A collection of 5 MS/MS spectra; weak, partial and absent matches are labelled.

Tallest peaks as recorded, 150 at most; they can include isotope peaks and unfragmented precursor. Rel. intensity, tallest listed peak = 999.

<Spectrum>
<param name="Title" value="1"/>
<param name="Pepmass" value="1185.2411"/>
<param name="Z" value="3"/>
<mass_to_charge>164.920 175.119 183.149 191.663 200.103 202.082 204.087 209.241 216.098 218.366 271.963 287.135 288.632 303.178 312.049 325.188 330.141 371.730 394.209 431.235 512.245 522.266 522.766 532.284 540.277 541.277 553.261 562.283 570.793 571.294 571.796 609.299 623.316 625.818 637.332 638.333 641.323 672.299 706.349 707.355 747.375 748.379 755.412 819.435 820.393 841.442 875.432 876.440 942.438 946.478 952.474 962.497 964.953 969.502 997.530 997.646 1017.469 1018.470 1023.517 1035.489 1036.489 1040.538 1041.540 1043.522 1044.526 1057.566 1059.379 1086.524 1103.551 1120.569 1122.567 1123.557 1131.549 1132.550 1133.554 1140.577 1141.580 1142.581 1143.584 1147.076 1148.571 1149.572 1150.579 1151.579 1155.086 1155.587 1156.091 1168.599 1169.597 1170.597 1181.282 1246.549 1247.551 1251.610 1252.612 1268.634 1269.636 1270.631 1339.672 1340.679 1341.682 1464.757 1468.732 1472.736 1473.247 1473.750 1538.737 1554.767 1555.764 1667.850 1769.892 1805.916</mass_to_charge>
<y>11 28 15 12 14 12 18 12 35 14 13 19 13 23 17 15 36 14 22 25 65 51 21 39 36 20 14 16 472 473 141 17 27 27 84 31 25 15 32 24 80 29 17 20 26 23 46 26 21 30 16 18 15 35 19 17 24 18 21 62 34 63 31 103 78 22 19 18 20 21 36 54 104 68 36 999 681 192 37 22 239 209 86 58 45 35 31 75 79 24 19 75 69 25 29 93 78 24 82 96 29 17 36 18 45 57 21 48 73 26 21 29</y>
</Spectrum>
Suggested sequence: NSQIS[Phospho]PPNSQIPINSQTLSQAQPPAQSQTQQR
ID confidence: 95%
Theoretical neutral mass: 3552.6958 Da; Stretches of unproven order: N1-S2, I4-S5, P6-I11, P12-T17, S19-Q20, S27-Q28
Assigned peaks: y1 +R (175.119), y2 +Q (303.178), y3 +Q (431.235), y4 +T (532.284), y6 +SQ (747.375), y7 +Q (875.432), y8 +A (946.478), y9 +P (1043.522), y9++ (522.266), y10 +P (1140.577), y10++ (570.793), y11 +Q (1268.634), y12 +A (1339.672), y14 +SQ (1554.767), y15 +L (1667.850), y27++ (1472.736), b2 +NS (202.082), b3 +Q (330.141), b11 (1246.549), y10-H2O (1122.567), y10-NH3 (1123.557), y10-NH3++ (562.283), y11-NH3 (1251.610), y11-H2O++ (625.818), b5-H3PO4 (512.245), b6-H3PO4 (609.299), b7-H3PO4 (706.349), b8-H3PO4 (820.393), b10-H3PO4 (1035.489), b11-H3PO4 (1148.571), int(QA) (200.103), int(SQ) (216.098), int(SQA) (287.135), int(PIN) (325.188), int(AQPP) (394.209), int(PNSQI) (540.277), int(PPNSQI) (637.332), int(PINSQT) (641.323), y9++ iso1 (522.766), int(PNSQI) iso1 (541.277), y10++ iso1 (571.294), y10++ iso2 (571.796), int(PPNSQI) iso1 (638.333), b7-H3PO4 iso1 (707.355), y6 iso1 (748.379), y7 iso1 (876.440), b10-H3PO4 iso1 (1036.489), y9 iso1 (1044.526), y10 iso1 (1141.580), y10 iso2 (1142.581), y10 iso3 (1143.584), b11-H3PO4 iso1 (1149.572), b11-H3PO4 iso2 (1150.579), b11-H3PO4 iso3 (1151.579), b11 iso1 (1247.551), y11-NH3 iso1 (1252.612), y11 iso1 (1269.636), y11 iso2 (1270.631), y12 iso1 (1340.679), y12 iso2 (1341.682), y27++ iso1 (1473.247), y27++ iso2 (1473.750), y14 iso1 (1555.764)

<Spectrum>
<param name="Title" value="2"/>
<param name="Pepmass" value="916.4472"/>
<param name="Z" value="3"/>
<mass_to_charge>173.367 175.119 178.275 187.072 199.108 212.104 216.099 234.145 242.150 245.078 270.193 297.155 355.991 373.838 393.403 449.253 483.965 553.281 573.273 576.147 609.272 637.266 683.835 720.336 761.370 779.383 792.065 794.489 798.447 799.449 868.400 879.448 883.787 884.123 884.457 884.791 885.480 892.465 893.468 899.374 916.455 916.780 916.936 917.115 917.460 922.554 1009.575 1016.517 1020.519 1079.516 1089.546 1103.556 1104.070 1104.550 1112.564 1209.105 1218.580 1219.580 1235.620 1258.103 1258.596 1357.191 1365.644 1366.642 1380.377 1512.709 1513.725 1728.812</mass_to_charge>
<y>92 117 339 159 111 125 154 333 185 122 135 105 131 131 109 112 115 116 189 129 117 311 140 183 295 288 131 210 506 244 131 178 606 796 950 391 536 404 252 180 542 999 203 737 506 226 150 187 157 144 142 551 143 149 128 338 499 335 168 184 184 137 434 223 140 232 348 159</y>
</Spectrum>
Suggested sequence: RLS[Phospho]AASLLQSQFFDSMSPVRPDSK
ID confidence: 80%
Close rivals: RLSAAS[Phospho]LLQSQFFDSMSPVRPDSK (20%)
Assigned peaks for the first candidate: y2 +SK (234.145), y7 (798.447), y8 +S (885.480), y9 +M (1016.517), y10 +S (1103.556), y11 +D (1218.580), y12 +F (1365.644), y13 +F (1512.709), b2 +RL (270.193), b7 (779.383), b8 +L (892.465), b9 +Q (1020.519), b11 +SQ (1235.620), b7-H2O (761.370), b8-H3PO4 (794.489), b9-H3PO4 (922.554), b10-H3PO4 (1009.575), b10-H2O (1089.546), prec-H3PO4+++ (883.787), prec+++ (916.455), int(QS) (216.099), int(LQ) (242.150), y7 iso1 (799.449), prec-H3PO4+++ iso1 (884.123), prec-H3PO4+++ iso2 (884.457), prec-H3PO4+++ iso3 (884.791), b8 iso1 (893.468), prec+++ iso1 (916.780), prec+++ iso2 (917.115), prec+++ iso3 (917.460), y10 iso1 (1104.550), y11 iso1 (1219.580), y12 iso1 (1366.642), y13 iso1 (1513.725)

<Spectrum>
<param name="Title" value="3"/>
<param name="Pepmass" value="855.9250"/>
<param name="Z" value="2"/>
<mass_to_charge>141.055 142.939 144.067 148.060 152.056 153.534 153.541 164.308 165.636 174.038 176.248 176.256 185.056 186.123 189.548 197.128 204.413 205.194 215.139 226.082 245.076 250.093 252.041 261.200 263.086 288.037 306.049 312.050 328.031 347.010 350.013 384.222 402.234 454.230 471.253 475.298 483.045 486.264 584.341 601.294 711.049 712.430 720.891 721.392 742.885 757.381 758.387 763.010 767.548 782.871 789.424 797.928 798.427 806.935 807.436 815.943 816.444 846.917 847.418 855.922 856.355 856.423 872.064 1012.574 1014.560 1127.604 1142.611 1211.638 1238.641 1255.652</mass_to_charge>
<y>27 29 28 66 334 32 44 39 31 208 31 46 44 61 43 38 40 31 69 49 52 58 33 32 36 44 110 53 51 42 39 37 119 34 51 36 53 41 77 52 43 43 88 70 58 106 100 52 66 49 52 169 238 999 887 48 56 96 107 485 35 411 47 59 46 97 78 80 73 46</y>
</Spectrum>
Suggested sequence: ATGKQDSNVKLS[Phospho]PASK
ID confidence: 95%
Theoretical neutral mass: 1709.8349 Da; Stretches of unproven order: A1-Q5, S7-L11, P13-S15
Assigned peaks: y4 (402.234), b5 (486.264), b6 +D (601.294), b11 (1142.611), b15++ (782.871), y4-H2O (384.222), y5-H3PO4 (471.253), y6-H3PO4 (584.341), y7-H3PO4 (712.430), y10-H3PO4 (1012.574), y11-H3PO4 (1127.604), y12-H3PO4 (1255.652), y14-H3PO4++ (720.891), b12-H3PO4 (1211.638), prec-H3PO4++ (806.935), prec-H2O++ (846.917), prec++ (855.922), y14-H3PO4++ iso1 (721.392), prec-H3PO4++ iso1 (807.436), prec-H2O++ iso1 (847.418), prec++ iso1 (856.423)

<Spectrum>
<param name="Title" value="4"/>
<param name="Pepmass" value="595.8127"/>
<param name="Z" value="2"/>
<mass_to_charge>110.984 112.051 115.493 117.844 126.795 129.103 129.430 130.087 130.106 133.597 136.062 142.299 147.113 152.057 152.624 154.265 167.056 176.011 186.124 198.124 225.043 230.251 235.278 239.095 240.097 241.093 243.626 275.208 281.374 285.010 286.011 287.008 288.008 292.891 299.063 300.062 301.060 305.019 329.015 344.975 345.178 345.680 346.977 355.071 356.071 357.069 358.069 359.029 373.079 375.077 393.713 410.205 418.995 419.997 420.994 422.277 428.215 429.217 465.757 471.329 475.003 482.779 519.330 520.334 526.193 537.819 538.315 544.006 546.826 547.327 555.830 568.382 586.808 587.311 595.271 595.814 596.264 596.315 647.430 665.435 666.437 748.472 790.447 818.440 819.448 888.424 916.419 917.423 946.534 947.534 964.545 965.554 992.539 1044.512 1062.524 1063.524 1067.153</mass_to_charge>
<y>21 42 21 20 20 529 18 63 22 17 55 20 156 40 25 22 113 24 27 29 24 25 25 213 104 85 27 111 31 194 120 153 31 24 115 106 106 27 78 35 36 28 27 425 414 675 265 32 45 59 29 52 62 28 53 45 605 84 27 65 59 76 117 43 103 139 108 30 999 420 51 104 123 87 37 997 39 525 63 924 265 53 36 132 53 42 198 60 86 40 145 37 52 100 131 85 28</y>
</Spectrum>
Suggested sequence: KSET[Phospho]PPPVKK
ID confidence: 98%
Theoretical neutral mass: 1189.6108 Da; Stretches of unproven order: S2-E3, P7-V8
Assigned peaks: y1 +K (147.113), y2 +K (275.208), y4 +PV (471.329), y5 +P (568.382), y6 +P (665.435), y9 +SET[Phospho] (1062.524), b3 +KSE (345.178), b4 +T[Phospho] (526.193), b8 (916.419), b9 +K (1044.512), y1-H2O (129.103), y1-NH3 (130.087), y7-H3PO4 (748.472), y9-H3PO4 (964.545), y9-H3PO4++ (482.779), b2-H2O (198.124), b4-H3PO4 (428.215), b8-H3PO4 (818.440), b9-H3PO4 (946.534), a8 (888.424), prec-H3PO4++ (546.826), prec-H2O++ (586.808), prec++ (595.814), int(PPVK) (422.277), int(PPPVK) (519.330), y1-H2O iso1 (130.106), b4-H3PO4 iso1 (429.217), int(PPPVK) iso1 (520.334), prec-H3PO4++ iso1 (547.327), prec-H2O++ iso1 (587.311), prec++ iso1 (596.315), y6 iso1 (666.437), b8-H3PO4 iso1 (819.448), b8 iso1 (917.423), b9-H3PO4 iso1 (947.534), y9-H3PO4 iso1 (965.554), y9 iso1 (1063.524)

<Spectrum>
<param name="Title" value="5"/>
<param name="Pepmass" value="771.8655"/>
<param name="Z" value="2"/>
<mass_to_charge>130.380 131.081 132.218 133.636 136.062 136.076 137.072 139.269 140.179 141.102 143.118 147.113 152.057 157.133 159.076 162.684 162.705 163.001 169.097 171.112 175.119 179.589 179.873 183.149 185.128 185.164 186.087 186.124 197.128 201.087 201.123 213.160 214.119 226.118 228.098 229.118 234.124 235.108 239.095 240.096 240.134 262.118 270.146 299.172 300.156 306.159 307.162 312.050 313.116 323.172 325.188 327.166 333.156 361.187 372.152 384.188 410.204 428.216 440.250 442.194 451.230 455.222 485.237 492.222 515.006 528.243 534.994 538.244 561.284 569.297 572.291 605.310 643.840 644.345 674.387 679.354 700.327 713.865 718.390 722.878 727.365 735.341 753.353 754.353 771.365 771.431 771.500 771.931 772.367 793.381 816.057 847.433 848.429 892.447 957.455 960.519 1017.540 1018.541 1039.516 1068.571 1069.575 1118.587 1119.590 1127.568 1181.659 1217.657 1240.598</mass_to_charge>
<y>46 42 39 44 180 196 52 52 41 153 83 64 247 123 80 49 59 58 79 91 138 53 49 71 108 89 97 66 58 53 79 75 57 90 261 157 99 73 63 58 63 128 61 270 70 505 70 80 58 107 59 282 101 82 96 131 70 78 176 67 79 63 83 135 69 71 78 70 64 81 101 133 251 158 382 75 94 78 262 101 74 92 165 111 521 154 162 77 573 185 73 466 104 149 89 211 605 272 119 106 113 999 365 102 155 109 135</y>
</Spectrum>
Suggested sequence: SAS[Phospho]VTGLELLADMR
ID confidence: 90%
Close rivals: S[Phospho]ASVTGLELLADMR (5%)
Theoretical neutral mass: 1541.7161 Da; Stretches of unproven order: S1-A2, A11-D12
Assigned peaks for the first candidate: y1 +R (175.119), y2 +M (306.159), y4 +AD (492.222), y5 +L (605.310), y6 +L (718.390), y7 +E (847.433), y8 +L (960.519), y9 +G (1017.540), y10 +T (1118.587), y11 +V (1217.657), b2 +SA (159.076), y12-H3PO4++ (643.840), y13-H3PO4++ (679.354), b3-H3PO4 (228.098), b4-H3PO4 (327.166), b5-H3PO4 (428.216), b6-H3PO4 (485.237), b8-H3PO4 (727.365), a2 (131.081), prec-H3PO4++ (722.878), int(GL-CO) (143.118), int(LA-CO) (157.133), int(GL) (171.112), int(LA) (185.128), int(VT) (201.123), int(GLE) (300.156), y2 iso1 (307.162), y12-H3PO4++ iso1 (644.345), y7 iso1 (848.429), y9 iso1 (1018.541), y10 iso1 (1119.590)

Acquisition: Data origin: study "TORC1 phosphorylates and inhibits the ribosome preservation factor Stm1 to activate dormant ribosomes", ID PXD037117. The study covers Saccharomyces cerevisiae and Homo sapiens. The peptides were measured on Orbitrap Fusion Lumos.